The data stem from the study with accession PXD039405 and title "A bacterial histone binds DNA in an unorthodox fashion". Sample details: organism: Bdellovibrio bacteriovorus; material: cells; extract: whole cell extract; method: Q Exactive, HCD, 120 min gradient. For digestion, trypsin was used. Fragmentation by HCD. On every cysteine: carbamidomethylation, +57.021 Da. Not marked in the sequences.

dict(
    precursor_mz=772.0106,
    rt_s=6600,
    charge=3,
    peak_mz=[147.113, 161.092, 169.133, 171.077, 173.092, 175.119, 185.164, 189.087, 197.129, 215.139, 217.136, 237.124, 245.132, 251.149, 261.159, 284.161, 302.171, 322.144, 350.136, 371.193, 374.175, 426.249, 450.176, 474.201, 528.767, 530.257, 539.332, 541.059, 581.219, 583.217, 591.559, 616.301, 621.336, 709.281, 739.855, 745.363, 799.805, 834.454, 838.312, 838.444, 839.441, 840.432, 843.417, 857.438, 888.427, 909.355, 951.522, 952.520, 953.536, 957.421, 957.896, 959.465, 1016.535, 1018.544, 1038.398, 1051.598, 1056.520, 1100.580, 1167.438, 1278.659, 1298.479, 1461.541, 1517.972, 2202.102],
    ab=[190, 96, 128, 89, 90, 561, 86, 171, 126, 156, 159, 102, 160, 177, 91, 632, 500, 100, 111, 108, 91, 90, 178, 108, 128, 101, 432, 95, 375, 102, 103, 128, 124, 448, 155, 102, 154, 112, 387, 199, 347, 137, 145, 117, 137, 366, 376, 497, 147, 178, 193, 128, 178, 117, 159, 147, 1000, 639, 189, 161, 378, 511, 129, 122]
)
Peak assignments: {"y1 +R": 175.12, "y3 +CD": 450.18, "y4 +M": 581.22, "y5 +Q": 709.28, "y6 +E": 838.31, "y7 +A": 909.36, "y8 +E": 1038.40, "y9 +E": 1167.44, "y10 +M": 1298.48, "y11 +Y": 1461.54, "y12++ +H": 799.81, "b2 +ST": 189.09, "b3 +L": 302.17, "b9": 1016.54, "b2-H2O": 171.08, "b3-H2O": 284.16, "a2": 161.09}
Candidates, best first:
* STLVLTTHYMEEAEQMCDR | 0.99
Mods: only the fixed ones
Molecular formula: C95H152N26O35S3
Calculated monoisotopic mass: 2313.0076 Da
Mass error: +1.0 ppm
Cleavages seen: 13 of 18
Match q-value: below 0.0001
Neutral mass: 2313.010 Da
Stretches of unproven order: S1-T2, V4-T7, C17-D18